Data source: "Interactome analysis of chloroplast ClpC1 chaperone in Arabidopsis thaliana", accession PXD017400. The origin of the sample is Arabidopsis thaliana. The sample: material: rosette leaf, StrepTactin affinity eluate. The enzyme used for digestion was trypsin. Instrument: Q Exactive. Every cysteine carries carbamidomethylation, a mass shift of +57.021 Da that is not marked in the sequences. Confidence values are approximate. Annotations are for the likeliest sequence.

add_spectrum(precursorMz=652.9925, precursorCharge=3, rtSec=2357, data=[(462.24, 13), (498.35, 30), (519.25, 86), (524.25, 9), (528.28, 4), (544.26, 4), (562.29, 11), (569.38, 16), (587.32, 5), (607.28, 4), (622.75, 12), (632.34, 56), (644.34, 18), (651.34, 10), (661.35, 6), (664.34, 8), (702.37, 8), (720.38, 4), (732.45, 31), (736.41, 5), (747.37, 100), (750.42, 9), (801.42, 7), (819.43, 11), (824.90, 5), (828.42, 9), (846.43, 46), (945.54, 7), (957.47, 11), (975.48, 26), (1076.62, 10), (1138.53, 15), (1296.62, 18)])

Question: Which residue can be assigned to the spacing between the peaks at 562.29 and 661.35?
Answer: The two peaks differ by 99.06; this matches valine (V), residue mass 99.07.

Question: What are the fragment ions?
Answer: 462.24 (y4), 519.25 (y5), 632.34 (y6), 747.37 (y7), 846.43 (y8), 975.48 (y9), 1138.53 (y10), 1296.62 (y12), 562.29 (b5), 661.35 (b6), 819.43 (b8), 828.42 (y8-H2O), 957.47 (y9-H2O), 801.42 (b8-H2O)

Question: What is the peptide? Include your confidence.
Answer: VLFSDVSAYEVDLGTDAR, probability 99%

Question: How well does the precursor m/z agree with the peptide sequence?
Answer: A theoretical m/z of 652.9898 puts the error at +4.1 ppm.

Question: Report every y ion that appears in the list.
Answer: y4, y5, y6, y7, y8, y9, y10 and y12.

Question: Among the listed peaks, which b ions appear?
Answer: b5, b6 and b8.

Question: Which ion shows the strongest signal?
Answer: That peak, m/z 747.37, is y7: the last 7 residues (DLGTDAR), charge 1+.